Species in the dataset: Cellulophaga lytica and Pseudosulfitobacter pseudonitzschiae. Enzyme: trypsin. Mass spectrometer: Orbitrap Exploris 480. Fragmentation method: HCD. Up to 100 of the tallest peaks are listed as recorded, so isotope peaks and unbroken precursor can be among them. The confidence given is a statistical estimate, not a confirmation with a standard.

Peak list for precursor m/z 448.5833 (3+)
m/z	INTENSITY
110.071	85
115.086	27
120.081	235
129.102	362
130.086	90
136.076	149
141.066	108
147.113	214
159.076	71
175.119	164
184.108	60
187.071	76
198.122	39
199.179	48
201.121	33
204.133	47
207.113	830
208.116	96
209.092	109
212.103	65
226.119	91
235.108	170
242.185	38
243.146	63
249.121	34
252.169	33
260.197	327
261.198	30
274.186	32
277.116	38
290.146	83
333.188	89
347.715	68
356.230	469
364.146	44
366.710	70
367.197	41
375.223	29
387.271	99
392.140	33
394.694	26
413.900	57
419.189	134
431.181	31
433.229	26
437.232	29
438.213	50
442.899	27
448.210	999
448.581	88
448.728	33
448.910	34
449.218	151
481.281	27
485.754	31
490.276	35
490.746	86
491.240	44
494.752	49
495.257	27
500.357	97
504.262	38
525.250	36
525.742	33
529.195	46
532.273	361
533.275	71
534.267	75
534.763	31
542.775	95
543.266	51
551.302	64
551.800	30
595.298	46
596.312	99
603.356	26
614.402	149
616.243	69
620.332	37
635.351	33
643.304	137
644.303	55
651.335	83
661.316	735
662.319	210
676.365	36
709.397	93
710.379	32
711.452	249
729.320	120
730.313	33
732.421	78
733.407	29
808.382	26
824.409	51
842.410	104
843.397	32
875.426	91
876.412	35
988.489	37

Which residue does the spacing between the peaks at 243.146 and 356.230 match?
It works out to 113.084, which fits leucine or isoleucine (L/I) (residue mass 113.084).

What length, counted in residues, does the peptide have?
11 residues.

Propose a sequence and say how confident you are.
{"NKIISHFEDLK": "almost certain, 99%"}

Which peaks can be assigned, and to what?
147.11 y1, 260.20 y2, 375.22 y3, 504.26 y4, 651.34 y5, 394.69 y6^2, 875.43 y7, 438.21 y7^2, 494.75 y8^2, 551.30 y9^2, 243.15 b2, 356.23 b3, 542.78 b9^2, 129.10 y1-H2O, 130.09 y1-NH3, 242.19 y2-H2O, 485.75 y8-H2O^2, 226.12 b2-NH3, 676.37 b6-NH3, 534.27 b9-NH3^2, 442.90 precursor-NH3^3, 448.58 precursor^3, 110.07 imm H, 120.08 imm F, 261.20 y2 M+1, 495.26 y8^2 M+1, 551.80 y9^2 M+1
Probably co-isolated: ADPNILVR (2+), giving 175.12 y1, 187.07 b2, 274.19 y2, 387.27 y3, 500.36 y4, 614.40 y5, 711.45 y6